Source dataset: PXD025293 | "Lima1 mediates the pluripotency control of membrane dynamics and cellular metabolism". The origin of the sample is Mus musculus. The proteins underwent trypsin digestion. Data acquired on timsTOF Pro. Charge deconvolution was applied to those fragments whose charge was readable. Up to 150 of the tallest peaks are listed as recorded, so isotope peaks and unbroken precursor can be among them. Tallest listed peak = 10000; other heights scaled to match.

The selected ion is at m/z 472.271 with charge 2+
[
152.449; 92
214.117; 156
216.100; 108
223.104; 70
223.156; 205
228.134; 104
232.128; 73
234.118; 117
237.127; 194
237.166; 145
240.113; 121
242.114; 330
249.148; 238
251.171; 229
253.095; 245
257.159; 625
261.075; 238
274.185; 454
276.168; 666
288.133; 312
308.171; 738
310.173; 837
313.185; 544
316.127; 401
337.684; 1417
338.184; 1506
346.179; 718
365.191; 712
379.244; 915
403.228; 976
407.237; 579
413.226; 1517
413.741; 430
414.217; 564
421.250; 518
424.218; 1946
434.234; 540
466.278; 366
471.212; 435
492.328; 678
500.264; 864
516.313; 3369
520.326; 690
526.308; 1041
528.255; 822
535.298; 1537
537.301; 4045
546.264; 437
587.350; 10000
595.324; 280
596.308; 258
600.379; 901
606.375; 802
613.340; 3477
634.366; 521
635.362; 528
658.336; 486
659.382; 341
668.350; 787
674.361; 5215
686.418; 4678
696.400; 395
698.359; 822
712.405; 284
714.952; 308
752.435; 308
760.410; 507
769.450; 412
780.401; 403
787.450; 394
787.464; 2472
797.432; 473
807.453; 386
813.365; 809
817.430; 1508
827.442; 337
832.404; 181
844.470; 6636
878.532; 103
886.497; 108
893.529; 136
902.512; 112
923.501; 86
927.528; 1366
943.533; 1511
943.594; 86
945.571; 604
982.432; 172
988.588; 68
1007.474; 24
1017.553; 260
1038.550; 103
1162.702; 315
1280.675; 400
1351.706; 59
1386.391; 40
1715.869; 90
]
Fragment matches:
m/z 310.173: y_2
m/z 424.218: y_3
m/z 537.301: y_4
m/z 674.361: y_5
m/z 337.684: y_5++
m/z 787.450: y_6
m/z 844.470: y_7
m/z 407.237: b_4
m/z 520.326: b_5
m/z 634.366: b_6
m/z 797.432: b_7
m/z 827.442: y_7-NH3
m/z 414.217: y_7-NH3++
m/z 780.401: b_7-NH3
m/z 379.244: a_4
m/z 492.328: a_5
m/z 606.375: a_6
m/z 943.533: p
m/z 308.171: internal-GIH
m/z 365.191: internal-HLN
m/z 528.255: internal-HLNY
Best match: VGIHLNYK
Certainty: almost certain, 99%
Alternatives: none
Mods: none; Calculated monoisotopic mass: 942.5287 Da; Matched intensity: 36%; Backbone bonds with an ion: 7 of 7; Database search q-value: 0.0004; Source protein: Complement component receptor 1-like protein (Cr1l, Q64735); Location: 444-451; Measured neutral mass: 942.527 Da